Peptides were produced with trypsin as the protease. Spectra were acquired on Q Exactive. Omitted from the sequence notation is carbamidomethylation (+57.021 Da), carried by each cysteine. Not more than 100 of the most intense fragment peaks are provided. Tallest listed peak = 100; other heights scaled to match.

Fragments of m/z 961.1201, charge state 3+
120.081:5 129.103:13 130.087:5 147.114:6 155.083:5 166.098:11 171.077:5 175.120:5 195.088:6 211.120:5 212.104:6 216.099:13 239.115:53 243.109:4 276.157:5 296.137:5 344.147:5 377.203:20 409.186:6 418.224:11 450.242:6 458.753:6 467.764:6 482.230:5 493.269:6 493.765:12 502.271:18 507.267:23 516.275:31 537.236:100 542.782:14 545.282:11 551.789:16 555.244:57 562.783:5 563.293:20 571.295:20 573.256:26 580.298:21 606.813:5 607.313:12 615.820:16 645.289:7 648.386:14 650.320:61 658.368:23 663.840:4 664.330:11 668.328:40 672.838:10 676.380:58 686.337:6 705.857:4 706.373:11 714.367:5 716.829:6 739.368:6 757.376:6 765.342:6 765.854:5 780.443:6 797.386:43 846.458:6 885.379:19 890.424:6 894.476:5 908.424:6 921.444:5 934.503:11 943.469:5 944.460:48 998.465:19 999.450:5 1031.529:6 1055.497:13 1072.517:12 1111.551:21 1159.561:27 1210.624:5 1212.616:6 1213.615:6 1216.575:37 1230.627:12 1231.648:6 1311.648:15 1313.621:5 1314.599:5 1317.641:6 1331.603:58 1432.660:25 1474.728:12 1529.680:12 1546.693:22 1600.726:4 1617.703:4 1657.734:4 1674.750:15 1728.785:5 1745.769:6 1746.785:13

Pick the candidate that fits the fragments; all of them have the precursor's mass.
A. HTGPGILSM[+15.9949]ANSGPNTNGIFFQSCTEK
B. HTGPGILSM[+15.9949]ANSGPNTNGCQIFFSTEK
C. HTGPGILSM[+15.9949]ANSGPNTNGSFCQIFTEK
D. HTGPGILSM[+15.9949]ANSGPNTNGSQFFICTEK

Option D: HTGPGILSM[+15.9949]ANSGPNTNGSQFFICTEK. Matched fragment ions of the b and y series: 10 for A, 9 for B, 10 for C and 14 for D.

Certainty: 99%
What each peak is:
- 120.081: Imm-F
- 129.103: y1-H2O
- 130.087: y1-NH3
- 147.114: y1
- 155.083: internal-GP
- 211.120: a2
- 212.104: internal-PN
- 216.099: internal-NT
- 239.115: b2
- 276.157: y2
- 296.137: b3
- 377.203: y3
- 537.236: y4
- 545.282: b6-H2O
- 563.293: b6
- 648.386: a7
- 650.320: y5
- 658.368: b7-H2O
- 676.380: b7
- 797.386: y6
- 944.460: y7
- 1031.529: b11-CH4SO
- 1055.497: y8-NH3
- 1072.517: y8
- 1159.561: y9
- 1216.575: y10
- 1432.660: b15-H2O